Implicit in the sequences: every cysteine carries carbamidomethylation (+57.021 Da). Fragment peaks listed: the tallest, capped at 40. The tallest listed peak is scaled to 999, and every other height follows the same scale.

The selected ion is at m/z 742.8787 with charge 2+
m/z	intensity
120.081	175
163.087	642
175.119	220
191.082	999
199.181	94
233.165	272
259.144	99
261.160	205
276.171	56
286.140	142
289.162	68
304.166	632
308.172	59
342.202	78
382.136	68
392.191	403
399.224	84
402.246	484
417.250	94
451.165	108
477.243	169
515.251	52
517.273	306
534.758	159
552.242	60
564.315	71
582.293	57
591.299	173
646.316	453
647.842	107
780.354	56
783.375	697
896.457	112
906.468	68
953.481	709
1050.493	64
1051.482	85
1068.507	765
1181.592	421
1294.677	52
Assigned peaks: 175.119 -> y_1, 289.162 -> y_2, 402.246 -> y_3, 517.273 -> y_4, 646.316 -> y_5, 783.375 -> y_6, 392.191 -> y_6^2+, 896.457 -> y_7, 953.481 -> y_8, 477.243 -> y_8^2+, 1068.507 -> y_9, 534.758 -> y_9^2+, 1181.592 -> y_10, 591.299 -> y_10^2+, 1294.677 -> y_11, 647.842 -> y_11^2+, 191.082 -> b_1, 304.166 -> b_2, 417.250 -> b_3, 1050.493 -> y_9-18, 1051.482 -> y_9-17, 582.293 -> y_10-18^2+, 163.087 -> a_1, 276.171 -> a_2, 286.140 -> int LDG, 308.172 -> int GLH, 342.202 -> int LLD, 382.136 -> int HED, 399.224 -> int LLDG, 120.081 -> imm. F
Assignment: (carb)-FLLDGLHEDLNR [confident]
Mods: carbamylation on the N-terminus
Chemical formula: C65H101N19O21
Theoretical neutral mass: 1483.7419 Da
Explained intensity: 89%
Cleavages seen: 11 of 11
Precursor neutral mass: 1483.743 Da
Residues whose order the peaks leave open: none

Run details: Taxonomy: Homo sapiens. Sample conditions: clinical group: histologically normal; time: adult; material: monocytes; extract: basic reversed-phase peptide fractionation; method: basic reversed-phase fractionation, LTQ Orbitrap Elite; fraction: 24. Frag. method: HCD.